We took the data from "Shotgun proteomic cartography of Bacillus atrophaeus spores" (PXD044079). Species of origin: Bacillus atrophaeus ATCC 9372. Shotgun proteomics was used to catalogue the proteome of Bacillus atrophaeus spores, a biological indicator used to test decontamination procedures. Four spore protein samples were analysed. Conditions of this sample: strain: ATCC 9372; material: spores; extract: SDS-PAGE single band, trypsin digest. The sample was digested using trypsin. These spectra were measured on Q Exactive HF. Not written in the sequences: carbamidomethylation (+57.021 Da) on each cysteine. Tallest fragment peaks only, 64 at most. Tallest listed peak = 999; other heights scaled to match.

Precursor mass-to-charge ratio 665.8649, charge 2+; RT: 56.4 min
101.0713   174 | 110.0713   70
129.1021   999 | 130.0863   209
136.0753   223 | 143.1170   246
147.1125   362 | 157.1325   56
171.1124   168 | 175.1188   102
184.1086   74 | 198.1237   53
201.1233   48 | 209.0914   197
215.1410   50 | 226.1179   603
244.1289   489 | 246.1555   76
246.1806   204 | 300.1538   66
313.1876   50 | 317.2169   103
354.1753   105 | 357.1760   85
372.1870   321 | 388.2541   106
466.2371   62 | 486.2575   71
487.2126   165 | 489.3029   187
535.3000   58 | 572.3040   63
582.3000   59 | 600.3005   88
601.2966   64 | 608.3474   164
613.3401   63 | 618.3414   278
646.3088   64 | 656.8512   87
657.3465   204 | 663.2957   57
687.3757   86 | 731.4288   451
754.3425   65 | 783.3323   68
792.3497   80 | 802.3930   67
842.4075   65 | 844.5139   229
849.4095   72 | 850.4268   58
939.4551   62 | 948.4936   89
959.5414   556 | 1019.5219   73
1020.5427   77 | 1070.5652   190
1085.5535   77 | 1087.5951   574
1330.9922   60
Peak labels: 147.1125 y1 +K, 246.1806 y2 +V, 317.2169 y3 +A, 388.2541 y4 +A, 489.3029 y5 +T, 618.3414 y6 +E, 731.4288 y7 +L, 844.5139 y8 +I, 959.5414 y9 +D, 1087.5951 y10 +Q, 608.3474 y11 2+ +K, 244.1289 b2 +DK, 372.1870 b3 +Q, 487.2126 b4 +D, 600.3005 b5 +I, 1085.5535 b10, 129.1021 y1-H2O, 130.0863 y1-NH3, 1070.5652 y10-NH3, 535.3000 y10-H2O 2+, 226.1179 b2-H2O, 354.1753 b3-H2O, 572.3040 a5, 656.8512 precursor-H2O 2+, 657.3465 precursor-NH3 2+, 143.1170 internal AV-CO, 171.1124 internal AV, 357.1760 internal QDI, 101.0713 Q immonium
Suggested sequence: DKQDILETAAVK
Estimated confidence: 99%
Mods: none | Molecular formula: C57H99N15O21 | Mass error: +0.9 ppm | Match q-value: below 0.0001 | Order taken from the database: none